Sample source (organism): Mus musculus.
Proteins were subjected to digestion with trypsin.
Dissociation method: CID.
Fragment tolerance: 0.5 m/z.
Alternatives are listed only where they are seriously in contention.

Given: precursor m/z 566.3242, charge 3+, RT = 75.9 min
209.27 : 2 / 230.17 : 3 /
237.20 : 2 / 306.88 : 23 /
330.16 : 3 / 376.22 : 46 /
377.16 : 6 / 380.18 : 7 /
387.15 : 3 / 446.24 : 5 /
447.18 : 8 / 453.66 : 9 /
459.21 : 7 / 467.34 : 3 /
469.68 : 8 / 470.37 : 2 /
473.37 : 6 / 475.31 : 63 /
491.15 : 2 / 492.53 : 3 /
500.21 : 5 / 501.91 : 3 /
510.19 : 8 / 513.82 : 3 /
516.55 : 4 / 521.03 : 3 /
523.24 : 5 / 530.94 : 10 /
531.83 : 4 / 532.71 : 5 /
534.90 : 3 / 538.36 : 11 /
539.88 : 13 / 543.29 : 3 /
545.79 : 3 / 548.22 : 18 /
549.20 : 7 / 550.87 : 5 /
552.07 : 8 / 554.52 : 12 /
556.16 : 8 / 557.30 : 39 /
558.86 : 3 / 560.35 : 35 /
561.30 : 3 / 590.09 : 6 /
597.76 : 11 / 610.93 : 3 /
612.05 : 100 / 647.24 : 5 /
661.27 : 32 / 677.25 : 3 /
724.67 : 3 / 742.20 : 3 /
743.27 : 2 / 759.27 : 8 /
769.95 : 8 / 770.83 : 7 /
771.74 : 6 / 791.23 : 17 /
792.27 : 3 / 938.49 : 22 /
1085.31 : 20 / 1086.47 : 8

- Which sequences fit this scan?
  [+229.1629]-FNVSNFFHVK[+229.1629] (0.99)

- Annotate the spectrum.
  y3 or b8²⁺ (612.05) | y2 (475.31) | y1 (376.22) | prec-H2O³⁺ (560.35) | b9²⁺ or y9²⁺ (661.27) | y3²⁺ (306.88) | b6 (938.49) | b7 (1085.31) | b5 (791.23) | y7²⁺ (554.52) | y5²⁺ (453.66) | b7+i (1086.47) | b6²⁺ (469.68) | y4 (759.27) | b3 (590.09) | b5+i (792.27) | b7²⁺ (543.29) | b4 (677.25) | b2 (491.15)

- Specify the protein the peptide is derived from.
  RING-type E3 ubiquitin-protein ligase PPIL2 (Ppil2, Q9D787), residues 167 to 176.